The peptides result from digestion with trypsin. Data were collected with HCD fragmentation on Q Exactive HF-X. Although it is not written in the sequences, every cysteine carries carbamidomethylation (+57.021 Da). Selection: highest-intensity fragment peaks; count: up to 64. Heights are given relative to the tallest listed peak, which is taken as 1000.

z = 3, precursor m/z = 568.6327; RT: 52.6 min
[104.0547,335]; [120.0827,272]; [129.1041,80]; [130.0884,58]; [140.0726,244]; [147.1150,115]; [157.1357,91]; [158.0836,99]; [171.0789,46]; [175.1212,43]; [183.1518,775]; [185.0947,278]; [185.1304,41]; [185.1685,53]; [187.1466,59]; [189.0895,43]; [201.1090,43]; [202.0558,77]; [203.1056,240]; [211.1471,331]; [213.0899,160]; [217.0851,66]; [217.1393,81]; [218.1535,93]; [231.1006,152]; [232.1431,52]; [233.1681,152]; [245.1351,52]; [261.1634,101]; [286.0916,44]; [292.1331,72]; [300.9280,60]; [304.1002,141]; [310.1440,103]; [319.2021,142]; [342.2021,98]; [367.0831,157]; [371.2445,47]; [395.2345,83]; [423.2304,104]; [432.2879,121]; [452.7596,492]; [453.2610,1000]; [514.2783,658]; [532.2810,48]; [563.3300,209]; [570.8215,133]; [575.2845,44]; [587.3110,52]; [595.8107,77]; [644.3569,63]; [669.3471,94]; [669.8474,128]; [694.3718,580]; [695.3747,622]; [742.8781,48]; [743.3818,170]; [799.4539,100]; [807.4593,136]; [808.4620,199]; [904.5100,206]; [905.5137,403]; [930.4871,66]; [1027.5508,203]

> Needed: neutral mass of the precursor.
In daltons, 1702.876, from (m/z − 1.00728) × 3.

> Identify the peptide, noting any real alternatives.
GDMLFLPMGENKPVR (0.99)

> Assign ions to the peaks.
104.05: Imm-M, 120.08: Imm-F, 175.12: y1, 286.09: b3-H2O, 304.10: b3, 371.24: y3, 514.28: y9 2+, 570.82: y10 2+, 644.36: y11 2+, 799.45: y7, 930.49: y8, 1027.55: y9

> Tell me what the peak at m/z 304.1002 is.
The ion b3 accounts for m/z 304.1002: the first 3 residues (GDM), charge 1+.

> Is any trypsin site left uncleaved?
There are none.